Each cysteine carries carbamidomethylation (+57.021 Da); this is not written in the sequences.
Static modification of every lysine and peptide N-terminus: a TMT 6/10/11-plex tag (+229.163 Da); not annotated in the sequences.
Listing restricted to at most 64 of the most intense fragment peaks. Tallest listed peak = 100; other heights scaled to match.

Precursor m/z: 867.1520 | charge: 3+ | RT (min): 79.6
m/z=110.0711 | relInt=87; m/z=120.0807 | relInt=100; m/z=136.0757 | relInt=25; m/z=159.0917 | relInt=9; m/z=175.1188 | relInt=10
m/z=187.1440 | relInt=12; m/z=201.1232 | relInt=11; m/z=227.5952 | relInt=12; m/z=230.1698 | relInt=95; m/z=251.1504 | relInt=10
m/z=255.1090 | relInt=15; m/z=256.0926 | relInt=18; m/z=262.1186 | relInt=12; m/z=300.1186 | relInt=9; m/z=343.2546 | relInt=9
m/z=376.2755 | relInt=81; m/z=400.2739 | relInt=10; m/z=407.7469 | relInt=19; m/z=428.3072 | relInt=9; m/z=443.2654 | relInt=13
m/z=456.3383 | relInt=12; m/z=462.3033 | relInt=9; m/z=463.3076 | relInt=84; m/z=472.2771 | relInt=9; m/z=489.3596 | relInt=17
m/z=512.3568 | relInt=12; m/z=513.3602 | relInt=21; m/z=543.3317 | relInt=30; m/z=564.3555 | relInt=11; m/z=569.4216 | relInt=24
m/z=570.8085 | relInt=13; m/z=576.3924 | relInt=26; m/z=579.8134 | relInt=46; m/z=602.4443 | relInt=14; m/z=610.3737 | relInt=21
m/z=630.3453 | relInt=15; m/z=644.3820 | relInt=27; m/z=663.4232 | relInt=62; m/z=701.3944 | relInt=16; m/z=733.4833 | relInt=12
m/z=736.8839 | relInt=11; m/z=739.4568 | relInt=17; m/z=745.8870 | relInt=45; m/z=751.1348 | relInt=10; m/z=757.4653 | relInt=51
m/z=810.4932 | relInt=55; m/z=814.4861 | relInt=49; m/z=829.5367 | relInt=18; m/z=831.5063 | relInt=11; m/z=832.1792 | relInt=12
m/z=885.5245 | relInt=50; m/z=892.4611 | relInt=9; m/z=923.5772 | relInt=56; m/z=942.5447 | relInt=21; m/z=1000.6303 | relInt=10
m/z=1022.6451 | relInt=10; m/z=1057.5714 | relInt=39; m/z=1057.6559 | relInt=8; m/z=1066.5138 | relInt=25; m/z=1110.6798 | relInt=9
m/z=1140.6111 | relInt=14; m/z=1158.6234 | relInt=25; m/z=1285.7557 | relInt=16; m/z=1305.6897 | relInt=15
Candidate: VVDTLGAGDTFNASVIFSLSK, 0.99
Chemical formula: C112[13C]8H193N25[15N]2O36
Calculated mass: 2598.4311 Da
Mass error: +1.2 ppm
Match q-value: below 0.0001
Source protein: Ketohexokinase (Khk, P97328)
Precursor neutral mass: 2598.434 Da
Residues the ladder does not order: V1-V2, N12-S14
Annotation:
m/z=110.0711 | relInt=87 | ion=unknown; m/z=120.0807 | relInt=100 | ion=immonium F; m/z=136.0757 | relInt=25 | ion=unknown; m/z=159.0917 | relInt=9 | ion=unknown; m/z=175.1188 | relInt=10 | ion=unknown
m/z=187.1440 | relInt=12 | ion=unknown; m/z=201.1232 | relInt=11 | ion=internal SL; m/z=227.5952 | relInt=12 | ion=unknown; m/z=230.1698 | relInt=95 | ion=whole tag; m/z=251.1504 | relInt=10 | ion=unknown
m/z=255.1090 | relInt=15 | ion=unknown; m/z=256.0926 | relInt=18 | ion=unknown; m/z=262.1186 | relInt=12 | ion=internal FN; m/z=300.1186 | relInt=9 | ion=unknown; m/z=343.2546 | relInt=9 | ion=unknown
m/z=376.2755 | relInt=81 | ion=y1; m/z=400.2739 | relInt=10 | ion=unknown; m/z=407.7469 | relInt=19 | ion=unknown; m/z=428.3072 | relInt=9 | ion=b2; m/z=443.2654 | relInt=13 | ion=unknown
m/z=456.3383 | relInt=12 | ion=unknown; m/z=462.3033 | relInt=9 | ion=unknown; m/z=463.3076 | relInt=84 | ion=y2; m/z=472.2771 | relInt=9 | ion=unknown; m/z=489.3596 | relInt=17 | ion=unknown
m/z=512.3568 | relInt=12 | ion=unknown; m/z=513.3602 | relInt=21 | ion=unknown; m/z=543.3317 | relInt=30 | ion=b3; m/z=564.3555 | relInt=11 | ion=unknown; m/z=569.4216 | relInt=24 | ion=unknown
m/z=570.8085 | relInt=13 | ion=unknown; m/z=576.3924 | relInt=26 | ion=y3; m/z=579.8134 | relInt=46 | ion=unknown; m/z=602.4443 | relInt=14 | ion=unknown; m/z=610.3737 | relInt=21 | ion=unknown
m/z=630.3453 | relInt=15 | ion=unknown; m/z=644.3820 | relInt=27 | ion=b4; m/z=663.4232 | relInt=62 | ion=y4; m/z=701.3944 | relInt=16 | ion=unknown; m/z=733.4833 | relInt=12 | ion=unknown
m/z=736.8839 | relInt=11 | ion=unknown; m/z=739.4568 | relInt=17 | ion=b5-18; m/z=745.8870 | relInt=45 | ion=unknown; m/z=751.1348 | relInt=10 | ion=unknown; m/z=757.4653 | relInt=51 | ion=b5
m/z=810.4932 | relInt=55 | ion=y5; m/z=814.4861 | relInt=49 | ion=b6; m/z=829.5367 | relInt=18 | ion=unknown; m/z=831.5063 | relInt=11 | ion=unknown; m/z=832.1792 | relInt=12 | ion=unknown
m/z=885.5245 | relInt=50 | ion=b7; m/z=892.4611 | relInt=9 | ion=unknown; m/z=923.5772 | relInt=56 | ion=y6; m/z=942.5447 | relInt=21 | ion=b8; m/z=1000.6303 | relInt=10 | ion=unknown
m/z=1022.6451 | relInt=10 | ion=y7; m/z=1057.5714 | relInt=39 | ion=b9; m/z=1057.6559 | relInt=8 | ion=unknown; m/z=1066.5138 | relInt=25 | ion=unknown; m/z=1110.6798 | relInt=9 | ion=unknown
m/z=1140.6111 | relInt=14 | ion=b10-18; m/z=1158.6234 | relInt=25 | ion=b10; m/z=1285.7557 | relInt=16 | ion=unknown; m/z=1305.6897 | relInt=15 | ion=b11
Apparently also in the isolation window: LILPYVELDLHSYDLGIENR, 3+, precursor 867.81. Ions: 175.1188: y1; 456.3383: b2; 569.4216: b3; 701.3944: y6; 829.5367: b5; 1057.6559: b7; 1066.5138: y9; 1285.7557: b9

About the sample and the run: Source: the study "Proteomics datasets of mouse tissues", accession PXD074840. The sample was taken from Mus musculus. Sample conditions: strain: C57BL/6N; sex: male and female mixed in TMT set. Digestion: trypsin. These are HCD spectra acquired on Orbitrap Exploris 240.